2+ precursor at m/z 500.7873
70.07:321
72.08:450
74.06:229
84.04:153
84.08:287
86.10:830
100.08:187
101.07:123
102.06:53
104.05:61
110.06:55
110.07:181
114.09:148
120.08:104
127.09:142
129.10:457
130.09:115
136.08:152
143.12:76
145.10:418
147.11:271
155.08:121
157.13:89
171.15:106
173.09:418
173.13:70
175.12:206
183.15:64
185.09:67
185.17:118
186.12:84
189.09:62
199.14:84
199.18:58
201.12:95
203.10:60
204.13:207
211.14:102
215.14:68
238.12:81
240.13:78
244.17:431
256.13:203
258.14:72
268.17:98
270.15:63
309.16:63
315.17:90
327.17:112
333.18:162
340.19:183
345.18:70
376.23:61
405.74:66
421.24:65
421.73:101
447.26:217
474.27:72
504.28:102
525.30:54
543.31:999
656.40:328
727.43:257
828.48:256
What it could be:
#1 ATTALPLEGK | 99%
Modifications: none
Formula: C44H77N11O15
Precursor mass error: -0.0 ppm
Neutral mass: 999.560 Da
Residues the ladder does not order: A1-T2, P6-L7
Ion assignments:
70.07:321 "Imm-P"
72.08:450 "?"
74.06:229 "Imm-T"
84.04:153 "Imm-E-H2O"
84.08:287 "Imm-K-NH3"
86.10:830 "Imm-L/I"
100.08:187 "?"
101.07:123 "?"
102.06:53 "Imm-E"
104.05:61 "?"
110.06:55 "?"
110.07:181 "?"
114.09:148 "?"
120.08:104 "?"
127.09:142 "?"
129.10:457 "y1-H2O"
130.09:115 "y1-NH3"
136.08:152 "?"
143.12:76 "?"
145.10:418 "a2"
147.11:271 "y1"
155.08:121 "b2-H2O"
157.13:89 "?"
171.15:106 "?"
173.09:418 "b2"
173.13:70 "?"
175.12:206 "?"
183.15:64 "internal-LP-CO"
185.09:67 "internal-TT-H2O"
185.17:118 "?"
186.12:84 "y2-H2O"
189.09:62 "?"
199.14:84 "?"
199.18:58 "?"
201.12:95 "?"
203.10:60 "internal-TT"
204.13:207 "y2"
211.14:102 "internal-LP"
215.14:68 "?"
238.12:81 "?"
240.13:78 "?"
244.17:431 "?"
256.13:203 "b3-H2O"
258.14:72 "?"
268.17:98 "?"
270.15:63 "?"
309.16:63 "?"
315.17:90 "y3-H2O"
327.17:112 "b4-H2O"
333.18:162 "y3"
340.19:183 "internal-PLE"
345.18:70 "b4"
376.23:61 "?"
405.74:66 "y8-H2O^2"
421.24:65 "?"
421.73:101 "?"
447.26:217 "?"
474.27:72 "?"
504.28:102 "?"
525.30:54 "y5-H2O"
543.31:999 "y5"
656.40:328 "y6"
727.43:257 "y7"
828.48:256 "y8"

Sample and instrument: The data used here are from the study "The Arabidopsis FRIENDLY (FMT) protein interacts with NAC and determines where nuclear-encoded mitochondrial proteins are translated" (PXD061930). The sample analysed here came from Arabidopsis thaliana. The sample: material: seedlings; time: 8 days growth, 6 h biotin labelling; medium: liquid medium; extract: streptavidin-purified biotinylated proteins, on-bead trypsin digest. The digestion used trypsin. Recorded on Q Exactive Plus.